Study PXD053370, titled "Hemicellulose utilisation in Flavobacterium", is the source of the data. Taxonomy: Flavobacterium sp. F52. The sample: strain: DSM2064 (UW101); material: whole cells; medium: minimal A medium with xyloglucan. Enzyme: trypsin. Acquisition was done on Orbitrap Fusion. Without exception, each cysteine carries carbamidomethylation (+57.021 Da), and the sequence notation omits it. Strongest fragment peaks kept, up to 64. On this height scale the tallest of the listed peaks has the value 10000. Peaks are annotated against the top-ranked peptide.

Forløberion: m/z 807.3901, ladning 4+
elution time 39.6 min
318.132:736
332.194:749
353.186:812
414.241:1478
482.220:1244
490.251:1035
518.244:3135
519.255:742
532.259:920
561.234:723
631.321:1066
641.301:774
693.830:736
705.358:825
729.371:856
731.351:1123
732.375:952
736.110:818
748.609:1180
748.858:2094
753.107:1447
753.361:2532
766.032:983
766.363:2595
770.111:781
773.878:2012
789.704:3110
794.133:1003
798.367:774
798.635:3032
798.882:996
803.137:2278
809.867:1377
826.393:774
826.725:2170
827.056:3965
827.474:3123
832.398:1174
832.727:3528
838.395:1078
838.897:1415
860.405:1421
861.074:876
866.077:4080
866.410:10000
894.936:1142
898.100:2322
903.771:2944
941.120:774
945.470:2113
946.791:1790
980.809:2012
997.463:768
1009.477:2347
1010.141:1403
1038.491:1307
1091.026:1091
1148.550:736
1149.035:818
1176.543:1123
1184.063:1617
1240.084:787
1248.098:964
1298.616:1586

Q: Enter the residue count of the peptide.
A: 28 amino acid residues.

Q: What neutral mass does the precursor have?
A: Neutral mass: 3225.531 Da; formula: (m/z − 1.00728) × 4.

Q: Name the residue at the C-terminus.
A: That is lysine (K).

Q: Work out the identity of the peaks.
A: y3 at 332.194 | y7 at 827.474 | y7++ at 414.241 | y12++ at 705.358 | y13++ at 773.878 | y14++ at 838.395 | y15++ at 894.936 | y16++ at 945.470 | y18++ at 1091.026 | y19++ at 1148.550 | y19+++ at 766.032 | y20++ at 1184.063 | y20+++ at 789.704 | y21++ at 1248.098 | y21+++ at 832.398 | y22++ at 1298.616 | y22+++ at 866.077 | y23+++ at 903.771 | y24+++ at 946.791 | y26+++ at 1009.477 | y27+++ at 1038.491 | b5 at 518.244 | b6 at 631.321 | b7 at 732.375 | b22-H2O++ at 1240.084 | a5 at 490.251 | prec-NH3++++ at 803.137 | y19+++ M+1 at 766.363 | y14++ M+1 at 838.897 | y22+++ M+1 at 866.410

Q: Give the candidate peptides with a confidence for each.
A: LSSTELTQADYQTIEHQMEGHPWVIANK, 0.99

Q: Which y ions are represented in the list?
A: y3, y7, y12, y13, y14, y15, y16, y18, y19, y20, y21, y22, y23, y24, y26 and y27.

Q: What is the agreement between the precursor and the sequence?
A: Computed m/z 807.3923, giving -2.7 ppm error.